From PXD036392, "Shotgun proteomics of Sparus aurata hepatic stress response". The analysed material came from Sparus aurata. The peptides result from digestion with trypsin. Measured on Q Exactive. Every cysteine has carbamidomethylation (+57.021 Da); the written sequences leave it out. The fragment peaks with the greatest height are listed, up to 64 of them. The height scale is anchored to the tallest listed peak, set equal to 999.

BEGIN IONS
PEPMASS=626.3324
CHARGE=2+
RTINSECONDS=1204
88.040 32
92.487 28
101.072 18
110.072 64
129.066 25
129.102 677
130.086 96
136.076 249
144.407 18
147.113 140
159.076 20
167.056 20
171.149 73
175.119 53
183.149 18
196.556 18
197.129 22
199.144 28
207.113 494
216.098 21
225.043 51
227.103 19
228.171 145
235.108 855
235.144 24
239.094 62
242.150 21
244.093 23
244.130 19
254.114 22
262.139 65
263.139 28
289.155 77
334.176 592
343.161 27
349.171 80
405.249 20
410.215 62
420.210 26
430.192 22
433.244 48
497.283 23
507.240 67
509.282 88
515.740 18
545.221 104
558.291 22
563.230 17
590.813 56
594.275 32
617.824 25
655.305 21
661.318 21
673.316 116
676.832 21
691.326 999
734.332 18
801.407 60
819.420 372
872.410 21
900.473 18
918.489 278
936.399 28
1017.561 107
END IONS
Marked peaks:
y1: 147.113
y2: 262.139
y3: 349.171
y4: 420.210
y5: 507.240
y6: 594.275
y7: 691.326
y8: 819.420
y8 2+: 410.215
y9: 918.489
y10: 1017.561
y10 2+: 509.282
y11 2+: 590.813
b2: 235.108
b3: 334.176
b4: 433.244
y1-H2O: 129.102
y1-NH3: 130.086
y2-H2O: 244.130
y7-H2O: 673.316
y8-H2O: 801.407
y9-H2O: 900.473
a2: 207.113
a4: 405.249
prec-NH3 2+: 617.824
int(SA): 159.076
int(VV-CO): 171.149
int(VV): 199.144
int(VK): 228.171
int(YV-CO): 235.144
int(YV): 263.139
int(PSSA): 343.161
int(PSSAS): 430.192
int(PSSASD): 545.221
imm. D: 88.040
imm. Y: 136.076
Peptide call: AYVVKPSSASDK
How sure: 0.99
PTMs: none; Theoretical neutral mass: 1250.6507 Da; Share of listed intensity explained: 89%; Cleavages seen: 11 of 11; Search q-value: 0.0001; Protein match: Carboxymethylenebutenolidase homolog (CMBL, A0A671XEN8); Protein positions: 32-43; Neutral mass: 1250.650 Da; Order taken from the database: none